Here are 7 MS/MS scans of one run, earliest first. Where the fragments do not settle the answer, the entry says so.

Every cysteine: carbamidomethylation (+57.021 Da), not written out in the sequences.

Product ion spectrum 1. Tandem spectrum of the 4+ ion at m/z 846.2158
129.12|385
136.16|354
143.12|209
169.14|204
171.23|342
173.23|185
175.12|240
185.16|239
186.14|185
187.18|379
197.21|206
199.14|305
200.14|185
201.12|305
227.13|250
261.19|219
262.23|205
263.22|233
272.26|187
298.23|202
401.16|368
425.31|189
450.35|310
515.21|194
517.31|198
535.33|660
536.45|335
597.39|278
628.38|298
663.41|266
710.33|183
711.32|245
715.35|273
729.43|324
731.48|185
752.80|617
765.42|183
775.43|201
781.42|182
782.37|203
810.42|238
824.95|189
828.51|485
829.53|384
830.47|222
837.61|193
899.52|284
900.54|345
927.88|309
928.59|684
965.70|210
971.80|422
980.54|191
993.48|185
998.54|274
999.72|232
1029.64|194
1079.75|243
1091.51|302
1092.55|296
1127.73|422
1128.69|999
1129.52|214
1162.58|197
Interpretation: GKTDLITVAVEPTDSPVIAQALAGEEIKPGPHK
Reliability: possible, 50%
Competing matches: GKTDLITVAVEPTDSPVIAQALAGEELKPGPHK - possible, 50%
Peak identities for the first candidate:
129.12|385 y1-H2O+
136.16|354 n/a
143.12|209 n/a
169.14|204 b2-NH3+
171.23|342 n/a
173.23|185 n/a
175.12|240 n/a
185.16|239 n/a
186.14|185 n/a
187.18|379 n/a
197.21|206 n/a
199.14|305 n/a
200.14|185 n/a
201.12|305 n/a
227.13|250 n/a
261.19|219 n/a
262.23|205 n/a
263.22|233 n/a
272.26|187 n/a
298.23|202 n/a
401.16|368 n/a
425.31|189 n/a
450.35|310 b9++
515.21|194 b5+
517.31|198 y5-H2O+
535.33|660 y5+
536.45|335 n/a
597.39|278 n/a
628.38|298 b6+
663.41|266 y6+
710.33|183 n/a
711.32|245 b7-H2O+
715.35|273 n/a
729.43|324 b7+
731.48|185 n/a
752.80|617 y22+++
765.42|183 n/a
775.43|201 n/a
781.42|182 n/a
782.37|203 n/a
810.42|238 b8-H2O+
824.95|189 n/a
828.51|485 b8+
829.53|384 n/a
830.47|222 n/a
837.61|193 n/a
899.52|284 b9+
900.54|345 n/a
927.88|309 y18++
928.59|684 n/a
965.70|210 n/a
971.80|422 y19++
980.54|191 b10-H2O+
993.48|185 n/a
998.54|274 b10+
999.72|232 n/a
1029.64|194 n/a
1079.75|243 y21++
1091.51|302 y10+
1092.55|296 n/a
1127.73|422 b11+
1128.69|999 n/a
1129.52|214 n/a
1162.58|197 y11+

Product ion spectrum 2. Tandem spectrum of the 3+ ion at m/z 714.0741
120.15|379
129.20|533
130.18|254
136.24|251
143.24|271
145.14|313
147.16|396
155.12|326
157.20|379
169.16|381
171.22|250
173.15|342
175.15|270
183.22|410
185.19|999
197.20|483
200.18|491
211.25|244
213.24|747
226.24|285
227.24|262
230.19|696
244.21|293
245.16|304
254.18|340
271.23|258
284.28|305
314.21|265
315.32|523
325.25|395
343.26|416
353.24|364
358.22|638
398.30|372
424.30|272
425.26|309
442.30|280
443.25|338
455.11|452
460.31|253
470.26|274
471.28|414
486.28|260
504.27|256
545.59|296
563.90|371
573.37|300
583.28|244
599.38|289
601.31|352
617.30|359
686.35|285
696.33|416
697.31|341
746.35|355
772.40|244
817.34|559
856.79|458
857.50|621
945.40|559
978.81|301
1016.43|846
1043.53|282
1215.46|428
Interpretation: TAGIVGPVVGVM(ox)GTLQALEAIK
Reliability: confident, 99%
Peak identities:
120.15|379 n/a
129.20|533 y1-H2O+
130.18|254 n/a
136.24|251 n/a
143.24|271 n/a
145.14|313 a2+
147.16|396 y1+
155.12|326 n/a
157.20|379 n/a
169.16|381 n/a
171.22|250 n/a
173.15|342 b2+
175.15|270 n/a
183.22|410 n/a
185.19|999 n/a
197.20|483 n/a
200.18|491 n/a
211.25|244 n/a
213.24|747 n/a
226.24|285 n/a
227.24|262 n/a
230.19|696 b3+
244.21|293 n/a
245.16|304 n/a
254.18|340 n/a
271.23|258 n/a
284.28|305 n/a
314.21|265 y3-NH3+
315.32|523 n/a
325.25|395 n/a
343.26|416 b4+
353.24|364 n/a
358.22|638 n/a
398.30|372 n/a
424.30|272 b5-H2O+
425.26|309 n/a
442.30|280 b5+
443.25|338 n/a
455.11|452 n/a
460.31|253 y4+
470.26|274 n/a
471.28|414 n/a
486.28|260 n/a
504.27|256 n/a
545.59|296 n/a
563.90|371 n/a
573.37|300 y5+
583.28|244 n/a
599.38|289 n/a
601.31|352 n/a
617.30|359 n/a
686.35|285 n/a
696.33|416 n/a
697.31|341 n/a
746.35|355 n/a
772.40|244 y7+
817.34|559 n/a
856.79|458 n/a
857.50|621 n/a
945.40|559 n/a
978.81|301 n/a
1016.43|846 n/a
1043.53|282 y10+
1215.46|428 n/a

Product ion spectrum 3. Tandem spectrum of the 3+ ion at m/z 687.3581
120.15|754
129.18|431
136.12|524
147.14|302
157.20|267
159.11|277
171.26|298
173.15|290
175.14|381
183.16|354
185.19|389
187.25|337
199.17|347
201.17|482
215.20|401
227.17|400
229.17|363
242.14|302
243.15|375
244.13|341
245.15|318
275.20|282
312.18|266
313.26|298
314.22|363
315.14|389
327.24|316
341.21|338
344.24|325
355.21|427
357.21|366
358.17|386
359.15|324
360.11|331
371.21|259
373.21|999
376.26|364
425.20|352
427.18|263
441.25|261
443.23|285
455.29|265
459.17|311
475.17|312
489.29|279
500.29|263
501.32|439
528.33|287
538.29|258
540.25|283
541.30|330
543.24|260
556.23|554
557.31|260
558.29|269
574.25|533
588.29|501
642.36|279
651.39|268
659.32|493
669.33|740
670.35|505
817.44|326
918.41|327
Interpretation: MDLEGLAELGLTAQEITQK
Reliability: confident, 99%
Peak identities:
120.15|754 n/a
129.18|431 n/a
136.12|524 n/a
147.14|302 y1+
157.20|267 n/a
159.11|277 n/a
171.26|298 n/a
173.15|290 n/a
175.14|381 n/a
183.16|354 n/a
185.19|389 n/a
187.25|337 n/a
199.17|347 n/a
201.17|482 n/a
215.20|401 n/a
227.17|400 n/a
229.17|363 n/a
242.14|302 n/a
243.15|375 n/a
244.13|341 n/a
245.15|318 n/a
275.20|282 y2+
312.18|266 n/a
313.26|298 n/a
314.22|363 n/a
315.14|389 n/a
327.24|316 n/a
341.21|338 n/a
344.24|325 n/a
355.21|427 n/a
357.21|366 n/a
358.17|386 n/a
359.15|324 n/a
360.11|331 b3+
371.21|259 n/a
373.21|999 n/a
376.26|364 y3+
425.20|352 n/a
427.18|263 n/a
441.25|261 n/a
443.23|285 n/a
455.29|265 n/a
459.17|311 n/a
475.17|312 n/a
489.29|279 y4+ or b4+
500.29|263 n/a
501.32|439 n/a
528.33|287 b5-H2O+
538.29|258 n/a
540.25|283 n/a
541.30|330 n/a
543.24|260 n/a
556.23|554 n/a
557.31|260 n/a
558.29|269 n/a
574.25|533 n/a
588.29|501 n/a
642.36|279 n/a
651.39|268 n/a
659.32|493 b6+
669.33|740 n/a
670.35|505 n/a
817.44|326 y7+
918.41|327 y8+

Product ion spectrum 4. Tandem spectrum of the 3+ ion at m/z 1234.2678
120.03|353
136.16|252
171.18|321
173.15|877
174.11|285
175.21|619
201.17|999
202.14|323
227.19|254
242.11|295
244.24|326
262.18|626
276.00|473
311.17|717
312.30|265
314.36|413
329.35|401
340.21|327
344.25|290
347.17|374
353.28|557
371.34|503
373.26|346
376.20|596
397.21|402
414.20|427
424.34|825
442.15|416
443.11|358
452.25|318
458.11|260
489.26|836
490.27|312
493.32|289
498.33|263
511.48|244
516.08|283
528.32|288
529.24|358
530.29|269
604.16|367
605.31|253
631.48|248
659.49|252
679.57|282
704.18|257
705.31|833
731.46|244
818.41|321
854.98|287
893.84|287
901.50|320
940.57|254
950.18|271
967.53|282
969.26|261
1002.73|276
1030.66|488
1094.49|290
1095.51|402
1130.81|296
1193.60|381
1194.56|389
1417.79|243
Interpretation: SLIGAFAGSNPAAFHAQDGSGYQFLVEM(ox)LTDLNSR
Reliability: confident, 99%
Peak identities:
120.03|353 immonium F
136.16|252 immonium Y
171.18|321 n/a
173.15|877 a2+
174.11|285 n/a
175.21|619 y1+
201.17|999 b2+
202.14|323 n/a
227.19|254 n/a
242.11|295 n/a
244.24|326 n/a
262.18|626 y2+
276.00|473 n/a
311.17|717 n/a
312.30|265 n/a
314.36|413 b3+
329.35|401 n/a
340.21|327 n/a
344.25|290 n/a
347.17|374 n/a
353.28|557 y6++ or b4-H2O+
371.34|503 b4+
373.26|346 n/a
376.20|596 y3+
397.21|402 n/a
414.20|427 n/a
424.34|825 n/a
442.15|416 b5+
443.11|358 n/a
452.25|318 n/a
458.11|260 n/a
489.26|836 y4+
490.27|312 y4+ M+1
493.32|289 n/a
498.33|263 n/a
511.48|244 n/a
516.08|283 n/a
528.32|288 n/a
529.24|358 n/a
530.29|269 n/a
604.16|367 y5+
605.31|253 n/a
631.48|248 n/a
659.49|252 n/a
679.57|282 n/a
704.18|257 n/a
705.31|833 y6+
731.46|244 n/a
818.41|321 y7+
854.98|287 n/a
893.84|287 n/a
901.50|320 y15++ or b10-NH3+
940.57|254 n/a
950.18|271 n/a
967.53|282 n/a
969.26|261 n/a
1002.73|276 n/a
1030.66|488 n/a
1094.49|290 y9+
1095.51|402 y19++
1130.81|296 y20++
1193.60|381 y10+
1194.56|389 n/a
1417.79|243 n/a

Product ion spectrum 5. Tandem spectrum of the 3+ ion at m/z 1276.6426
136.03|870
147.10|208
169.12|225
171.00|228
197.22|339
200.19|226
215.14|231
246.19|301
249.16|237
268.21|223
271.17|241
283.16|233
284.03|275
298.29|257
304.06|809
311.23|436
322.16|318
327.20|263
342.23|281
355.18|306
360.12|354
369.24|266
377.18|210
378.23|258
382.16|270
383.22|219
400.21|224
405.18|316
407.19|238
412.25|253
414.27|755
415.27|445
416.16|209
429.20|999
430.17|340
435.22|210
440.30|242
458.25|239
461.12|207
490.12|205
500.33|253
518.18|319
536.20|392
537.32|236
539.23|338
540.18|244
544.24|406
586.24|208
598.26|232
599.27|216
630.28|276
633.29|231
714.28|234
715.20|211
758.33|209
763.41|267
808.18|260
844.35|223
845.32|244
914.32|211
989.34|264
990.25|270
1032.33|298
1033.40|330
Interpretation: ASYITPVPGGVGPMTVATLIENTLQACIEYHDPQGK
Reliability: possible, 60%
Peak identities:
136.03|870 immonium Y
147.10|208 y1+
169.12|225 n/a
171.00|228 n/a
197.22|339 n/a
200.19|226 n/a
215.14|231 y4++
246.19|301 n/a
249.16|237 n/a
268.21|223 n/a
271.17|241 n/a
283.16|233 n/a
284.03|275 n/a
298.29|257 n/a
304.06|809 b3-H2O+
311.23|436 n/a
322.16|318 b3+
327.20|263 n/a
342.23|281 n/a
355.18|306 n/a
360.12|354 n/a
369.24|266 n/a
377.18|210 n/a
378.23|258 n/a
382.16|270 n/a
383.22|219 n/a
400.21|224 n/a
405.18|316 n/a
407.19|238 n/a
412.25|253 y4-NH3+
414.27|755 n/a
415.27|445 n/a
416.16|209 n/a
429.20|999 y4+
430.17|340 y4+ M+1
435.22|210 b4+
440.30|242 n/a
458.25|239 n/a
461.12|207 n/a
490.12|205 n/a
500.33|253 n/a
518.18|319 b5-H2O+
536.20|392 b5+
537.32|236 n/a
539.23|338 n/a
540.18|244 n/a
544.24|406 y5+
586.24|208 n/a
598.26|232 n/a
599.27|216 n/a
630.28|276 n/a
633.29|231 b6+
714.28|234 n/a
715.20|211 n/a
758.33|209 n/a
763.41|267 n/a
808.18|260 n/a
844.35|223 y7+
845.32|244 n/a
914.32|211 n/a
989.34|264 n/a
990.25|270 n/a
1032.33|298 n/a
1033.40|330 n/a

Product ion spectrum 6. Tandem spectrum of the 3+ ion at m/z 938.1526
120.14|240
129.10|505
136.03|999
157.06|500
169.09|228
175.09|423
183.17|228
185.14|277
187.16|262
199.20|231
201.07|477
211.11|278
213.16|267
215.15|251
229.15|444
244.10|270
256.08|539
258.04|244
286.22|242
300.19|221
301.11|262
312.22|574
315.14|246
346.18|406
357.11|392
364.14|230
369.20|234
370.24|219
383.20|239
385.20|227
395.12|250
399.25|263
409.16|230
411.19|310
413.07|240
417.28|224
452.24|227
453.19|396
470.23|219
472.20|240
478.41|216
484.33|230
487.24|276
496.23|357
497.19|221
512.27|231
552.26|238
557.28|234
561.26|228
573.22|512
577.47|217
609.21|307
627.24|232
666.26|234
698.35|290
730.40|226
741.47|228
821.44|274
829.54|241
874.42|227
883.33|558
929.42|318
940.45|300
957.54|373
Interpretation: GVVETSLNVGVVTMSDANVEIHCLIR
Reliability: confident, 99%
Peak identities:
120.14|240 n/a
129.10|505 a2+
136.03|999 n/a
157.06|500 b2+
169.09|228 n/a
175.09|423 y1+
183.17|228 n/a
185.14|277 n/a
187.16|262 n/a
199.20|231 n/a
201.07|477 y3++
211.11|278 n/a
213.16|267 n/a
215.15|251 n/a
229.15|444 n/a
244.10|270 n/a
256.08|539 b3+
258.04|244 n/a
286.22|242 n/a
300.19|221 n/a
301.11|262 n/a
312.22|574 n/a
315.14|246 n/a
346.18|406 n/a
357.11|392 n/a
364.14|230 n/a
369.20|234 n/a
370.24|219 n/a
383.20|239 y3-H2O+
385.20|227 b4+
395.12|250 n/a
399.25|263 n/a
409.16|230 n/a
411.19|310 n/a
413.07|240 n/a
417.28|224 n/a
452.24|227 n/a
453.19|396 n/a
470.23|219 n/a
472.20|240 n/a
478.41|216 n/a
484.33|230 n/a
487.24|276 n/a
496.23|357 n/a
497.19|221 n/a
512.27|231 n/a
552.26|238 n/a
557.28|234 n/a
561.26|228 y4+
573.22|512 b6+
577.47|217 y9++
609.21|307 n/a
627.24|232 n/a
666.26|234 n/a
698.35|290 y5+
730.40|226 n/a
741.47|228 n/a
821.44|274 n/a
829.54|241 n/a
874.42|227 n/a
883.33|558 n/a
929.42|318 y16++
940.45|300 y7+
957.54|373 y17++

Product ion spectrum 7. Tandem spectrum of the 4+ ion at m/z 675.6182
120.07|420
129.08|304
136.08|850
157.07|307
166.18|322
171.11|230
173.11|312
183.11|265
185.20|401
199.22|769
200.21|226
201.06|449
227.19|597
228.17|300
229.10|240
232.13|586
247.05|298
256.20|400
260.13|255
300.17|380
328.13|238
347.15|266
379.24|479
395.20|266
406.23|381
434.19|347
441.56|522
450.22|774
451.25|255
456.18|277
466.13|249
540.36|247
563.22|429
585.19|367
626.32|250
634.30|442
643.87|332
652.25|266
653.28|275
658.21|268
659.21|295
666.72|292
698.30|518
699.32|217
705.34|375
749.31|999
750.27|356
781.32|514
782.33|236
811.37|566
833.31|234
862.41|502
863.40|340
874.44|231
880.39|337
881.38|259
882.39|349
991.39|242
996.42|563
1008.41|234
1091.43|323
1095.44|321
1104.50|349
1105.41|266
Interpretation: ILPMVQEILAASGASLNEIDALAFGR
Reliability: probable, 90%
Peak identities:
120.07|420 immonium F
129.08|304 n/a
136.08|850 n/a
157.07|307 y1-H2O+
166.18|322 n/a
171.11|230 n/a
173.11|312 n/a
183.11|265 n/a
185.20|401 n/a
199.22|769 a2+
200.21|226 n/a
201.06|449 n/a
227.19|597 b2+
228.17|300 n/a
229.10|240 n/a
232.13|586 y2+
247.05|298 n/a
256.20|400 n/a
260.13|255 n/a
300.17|380 n/a
328.13|238 n/a
347.15|266 n/a
379.24|479 y3+
395.20|266 n/a
406.23|381 n/a
434.19|347 n/a
441.56|522 n/a
450.22|774 y4+
451.25|255 y4+ M+1
456.18|277 n/a
466.13|249 n/a
540.36|247 n/a
563.22|429 y5+
585.19|367 n/a
626.32|250 n/a
634.30|442 y6+
643.87|332 n/a
652.25|266 n/a
653.28|275 y12++ or b13-H2O++
658.21|268 n/a
659.21|295 n/a
666.72|292 n/a
698.30|518 b14++
699.32|217 n/a
705.34|375 n/a
749.31|999 y7+
750.27|356 y7+ M+1
781.32|514 n/a
782.33|236 n/a
811.37|566 b7+
833.31|234 n/a
862.41|502 y8+
863.40|340 y8+ M+1
874.44|231 n/a
880.39|337 n/a
881.38|259 n/a
882.39|349 n/a
991.39|242 y9+
996.42|563 n/a
1008.41|234 n/a
1091.43|323 n/a
1095.44|321 n/a
1104.50|349 n/a
1105.41|266 n/a

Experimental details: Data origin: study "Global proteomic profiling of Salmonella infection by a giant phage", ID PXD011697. Source organism: Salmonella phage SPN3US. Conditions of this sample: material: cells; medium: M9CA medium with glucose. The digest was prepared with trypsin. These spectra were measured on Orbitrap Fusion Lumos. Fragment tolerance: 0.5 m/z.